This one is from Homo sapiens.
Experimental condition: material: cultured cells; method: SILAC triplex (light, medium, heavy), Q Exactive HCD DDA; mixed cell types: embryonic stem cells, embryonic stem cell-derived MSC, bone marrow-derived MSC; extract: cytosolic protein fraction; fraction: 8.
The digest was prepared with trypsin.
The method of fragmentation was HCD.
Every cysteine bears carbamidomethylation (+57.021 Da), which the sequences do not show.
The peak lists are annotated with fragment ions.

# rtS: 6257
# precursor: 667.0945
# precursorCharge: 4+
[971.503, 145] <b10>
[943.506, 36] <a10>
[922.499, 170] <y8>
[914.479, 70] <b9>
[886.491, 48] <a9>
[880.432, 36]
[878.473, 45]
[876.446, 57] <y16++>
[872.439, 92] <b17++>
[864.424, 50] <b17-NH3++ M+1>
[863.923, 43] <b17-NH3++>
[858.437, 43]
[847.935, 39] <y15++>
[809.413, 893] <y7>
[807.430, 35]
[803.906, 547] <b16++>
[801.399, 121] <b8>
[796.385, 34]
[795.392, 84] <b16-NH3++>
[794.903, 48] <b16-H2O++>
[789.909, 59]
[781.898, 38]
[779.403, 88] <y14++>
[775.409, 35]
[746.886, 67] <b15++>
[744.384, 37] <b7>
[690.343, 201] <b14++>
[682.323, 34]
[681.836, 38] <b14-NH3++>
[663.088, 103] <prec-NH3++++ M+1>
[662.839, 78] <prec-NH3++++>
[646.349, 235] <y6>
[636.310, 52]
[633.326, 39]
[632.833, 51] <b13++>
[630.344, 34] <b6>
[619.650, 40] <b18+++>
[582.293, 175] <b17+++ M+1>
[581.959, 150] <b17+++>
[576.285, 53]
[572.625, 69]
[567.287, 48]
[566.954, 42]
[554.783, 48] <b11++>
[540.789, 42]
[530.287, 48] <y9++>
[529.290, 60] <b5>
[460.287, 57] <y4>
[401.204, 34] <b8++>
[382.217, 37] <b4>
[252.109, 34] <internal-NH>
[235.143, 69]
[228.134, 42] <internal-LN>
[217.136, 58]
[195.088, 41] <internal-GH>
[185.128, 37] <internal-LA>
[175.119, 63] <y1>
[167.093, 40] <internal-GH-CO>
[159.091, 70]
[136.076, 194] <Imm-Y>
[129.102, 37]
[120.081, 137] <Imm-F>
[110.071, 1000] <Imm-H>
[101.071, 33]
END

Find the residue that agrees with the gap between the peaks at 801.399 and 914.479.
Spacing 113.080 -> leucine or isoleucine (L/I), residue mass 113.084.

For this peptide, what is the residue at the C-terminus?
The residue is arginine (R).

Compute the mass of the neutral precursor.
2664.349 Da, obtained as 4 × (m/z − 1.00728).

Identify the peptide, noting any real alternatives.
RGPAFTNGLGHGVDLNHIYGETLAR, almost certain, 99%